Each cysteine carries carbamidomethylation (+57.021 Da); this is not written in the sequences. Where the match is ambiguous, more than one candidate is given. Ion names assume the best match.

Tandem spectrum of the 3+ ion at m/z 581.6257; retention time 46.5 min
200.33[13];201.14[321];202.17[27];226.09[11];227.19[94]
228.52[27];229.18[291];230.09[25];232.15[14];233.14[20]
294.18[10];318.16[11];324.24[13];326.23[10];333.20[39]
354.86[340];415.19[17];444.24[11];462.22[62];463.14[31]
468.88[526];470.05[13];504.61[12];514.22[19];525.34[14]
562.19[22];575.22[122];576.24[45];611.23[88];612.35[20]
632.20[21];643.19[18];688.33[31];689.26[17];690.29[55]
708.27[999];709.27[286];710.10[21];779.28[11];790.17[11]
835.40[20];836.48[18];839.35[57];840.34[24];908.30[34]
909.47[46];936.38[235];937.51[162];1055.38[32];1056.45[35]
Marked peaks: 333.20 (y3), 462.22 (y4), 575.22 (y5), 576.24 (y5 isotope), 632.20 (b6), 688.33 (y6), 689.26 (y6 isotope), 779.28 (b7), 835.40 (y7), 908.30 (b8), 1055.38 (b9)
Candidates:
#1 KVSDSDFEFILETGR, probability 90%
Chemical formula: C77H119N19O27
Backbone bonds with an ion: 7 of 14
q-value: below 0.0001
From protein: Putative NAD(P)H nitroreductase YfkO (yfkO, O34475)
Protein positions: 26-40
Species: Bacillus subtilis
Precursor neutral mass: 1741.855 Da
Order not fixed by the main ion series: K1-D6, T13-R15

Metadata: The specimen is from Bacillus subtilis subsp. subtilis NCIB 3610 = ATCC 6051 = DSM 10. Sample conditions: strain: NCIB 3610; material: pellicle biofilm cells; time: 28 h. Proteolytic enzyme: trypsin. Fragmentation: HCD. Low-resolution MS/MS; allow 0.5 m/z on fragment masses.